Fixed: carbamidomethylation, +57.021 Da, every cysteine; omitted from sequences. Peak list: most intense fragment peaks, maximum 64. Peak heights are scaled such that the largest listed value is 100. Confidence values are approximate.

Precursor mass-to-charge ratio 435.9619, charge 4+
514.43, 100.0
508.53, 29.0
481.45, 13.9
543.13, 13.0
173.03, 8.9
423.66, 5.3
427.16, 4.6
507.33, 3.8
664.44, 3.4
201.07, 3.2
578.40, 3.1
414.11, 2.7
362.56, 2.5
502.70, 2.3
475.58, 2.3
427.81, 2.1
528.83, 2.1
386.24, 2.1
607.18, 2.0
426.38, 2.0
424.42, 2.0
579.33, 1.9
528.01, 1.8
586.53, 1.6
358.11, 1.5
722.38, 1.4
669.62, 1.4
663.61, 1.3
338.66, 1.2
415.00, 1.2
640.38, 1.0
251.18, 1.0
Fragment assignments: 173.03: a2 | 201.07: b2 | 481.45: y14(3+) | 507.33: y9(2+) | 514.43: y15(3+) | 543.13: y10(2+) | 578.40: y11(2+)
Best hit: SLVDNGAATDHADKNGR
Probability correct: 90%
Alternatives: n/a
Modifications: none; Chemical formula: C69H113N25O28; Mass error: -0.1 ppm; Explained intensity: 65%; Backbone bonds with an ion: 5 of 16; Protein: Protein TANC2 (TANC2, Q9HCD6); Taxon: Homo sapiens; Measured neutral mass: 1739.818 Da; Residues whose order the peaks leave open: S1-L2, D4-G6, T9-R17

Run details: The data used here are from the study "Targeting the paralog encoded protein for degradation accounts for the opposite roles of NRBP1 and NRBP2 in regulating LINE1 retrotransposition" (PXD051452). Origin (species): Homo sapiens. Recorded for this sample: strain: MCF-7; material: cells; extract: immunoprecipitate, in-gel trypsin digest. The proteins had been digested by trypsin. Expect fragment mass errors of up to 0.5 m/z.